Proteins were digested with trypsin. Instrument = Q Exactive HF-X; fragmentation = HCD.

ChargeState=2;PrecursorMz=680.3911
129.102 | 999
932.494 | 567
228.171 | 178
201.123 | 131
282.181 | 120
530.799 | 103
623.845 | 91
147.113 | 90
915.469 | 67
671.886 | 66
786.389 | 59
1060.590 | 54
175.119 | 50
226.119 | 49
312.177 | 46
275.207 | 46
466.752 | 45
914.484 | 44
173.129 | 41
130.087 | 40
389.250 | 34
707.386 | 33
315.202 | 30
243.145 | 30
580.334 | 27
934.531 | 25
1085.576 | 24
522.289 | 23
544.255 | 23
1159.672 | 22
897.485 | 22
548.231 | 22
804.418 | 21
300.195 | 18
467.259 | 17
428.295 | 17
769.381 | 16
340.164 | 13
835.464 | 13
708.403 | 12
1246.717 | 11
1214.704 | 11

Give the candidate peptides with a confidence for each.
ISVKPQNGFNKK - 99%

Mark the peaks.
- y1, 147.11
- y2, 275.21
- y3, 389.25
- y6, 707.39
- y8, 932.49
- y8^2, 466.75
- y9, 1060.59
- y9^2, 530.80
- y10, 1159.67
- y10^2, 580.33
- y11^2, 623.85
- b2, 201.12
- b3, 300.20
- b10, 1085.58
- y1-18, 129.10
- y1-17, 130.09
- y8-17, 915.47
- y9-17^2, 522.29
- b3-18, 282.18
- a2, 173.13
- precursor-17^2, 671.89
- int PQ, 226.12
- int VK, 228.17
- int NK, 243.15
- int SVK, 315.20
- int PQN, 340.16
- int PQNGF, 544.26

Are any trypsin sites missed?
Count: 1. Location: after K11.